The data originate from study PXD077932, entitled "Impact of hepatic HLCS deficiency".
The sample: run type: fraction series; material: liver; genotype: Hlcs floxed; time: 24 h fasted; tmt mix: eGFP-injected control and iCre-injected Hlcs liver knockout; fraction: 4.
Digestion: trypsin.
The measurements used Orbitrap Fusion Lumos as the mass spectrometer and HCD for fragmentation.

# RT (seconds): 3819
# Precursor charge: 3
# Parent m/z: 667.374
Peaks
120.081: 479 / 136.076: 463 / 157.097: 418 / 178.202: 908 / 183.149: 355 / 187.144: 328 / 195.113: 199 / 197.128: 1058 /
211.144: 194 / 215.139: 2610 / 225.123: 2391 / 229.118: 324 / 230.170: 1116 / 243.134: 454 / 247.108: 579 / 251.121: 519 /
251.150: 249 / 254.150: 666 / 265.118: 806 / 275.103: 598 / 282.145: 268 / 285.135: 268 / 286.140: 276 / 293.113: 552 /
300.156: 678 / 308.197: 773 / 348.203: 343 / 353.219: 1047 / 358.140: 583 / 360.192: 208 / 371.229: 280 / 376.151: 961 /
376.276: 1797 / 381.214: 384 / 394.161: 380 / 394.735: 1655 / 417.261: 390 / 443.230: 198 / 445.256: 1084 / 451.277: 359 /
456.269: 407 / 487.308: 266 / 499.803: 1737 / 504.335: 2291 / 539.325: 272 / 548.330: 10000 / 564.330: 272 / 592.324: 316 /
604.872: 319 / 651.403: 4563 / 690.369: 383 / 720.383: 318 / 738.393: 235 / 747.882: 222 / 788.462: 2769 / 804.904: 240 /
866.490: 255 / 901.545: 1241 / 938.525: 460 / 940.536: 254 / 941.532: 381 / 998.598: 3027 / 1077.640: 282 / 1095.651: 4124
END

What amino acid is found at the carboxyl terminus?
Lysine [K].

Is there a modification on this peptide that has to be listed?
Yes - a TMT 6/10/11-plex tag on K15.

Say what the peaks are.
120.081 is immonium F, 136.076 is immonium Y, 157.097 is GV internal, 183.149 is LP-CO internal, 195.113 is PP internal, 211.144 is LP internal, 215.139 is a2, 225.123 is b2-H2O, 229.118 is VE internal, 230.170 is cleaved tag, 243.134 is b2, 247.108 is YT-H2O internal, 251.150 is LH internal, 265.118 is YT internal, 275.103 is EY-H2O internal, 282.145 is b3-H2O, 285.135 is HF internal, 286.140 is GVE internal, 293.113 is EY internal, 300.156 is b3, 308.197 is LPP internal, 348.203 is PLH internal, 376.151 is EYT-H2O internal, 376.276 is y1, 381.214 is b4-H2O, 394.161 is EYT internal, 394.735 is y4++, 445.256 is PPLH internal, 451.277 is y5++, 487.308 is y2-NH3, 499.803 is y6++, 504.335 is y2, 548.330 is y7++, 592.324 is PPLHF internal, 604.872 is y8++, 651.403 is y3, 720.383 is PPLHFQ internal, 788.462 is y4, 901.545 is y5, 998.598 is y6, 1095.651 is y7

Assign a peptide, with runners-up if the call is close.
ELGVEYTLPPLHFQK(tmt)
Estimated probability: 0.99

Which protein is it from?
Small ribosomal subunit protein uS15m (Mrps15, Q9DC71), residues 185 to 199.